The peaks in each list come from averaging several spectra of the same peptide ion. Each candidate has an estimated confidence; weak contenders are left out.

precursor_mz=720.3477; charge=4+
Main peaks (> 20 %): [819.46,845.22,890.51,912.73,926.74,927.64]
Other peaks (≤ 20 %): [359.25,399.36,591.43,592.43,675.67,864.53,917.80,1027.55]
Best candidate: RLENFGFIQSRPGGEYHANNPEMSK
ID confidence: very likely
Close rivals: none in contention
Elemental formula: C125H188N38O39S; Calculated monoisotopic mass: 2877.3617 Da; Matched intensity: 78%; Bonds covered: 8 of 24; Taxon: Zea mays; Residues the ladder does not order: R1-E3, N4-G6, I8-E15, P21-K25
Peak assignments: 591.43 y5, 819.46 y7, 890.51 y8, 1027.55 y9, 399.36 b3, 359.25 b6^2+, 864.53 b7, 845.22 b15^2+, 926.74 b16^2+, 917.80 b16-18^2+

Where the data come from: The sample under study is from Zea mays. Fragmentation mode: HCD. Low-resolution MS/MS; allow 0.5 m/z on fragment masses.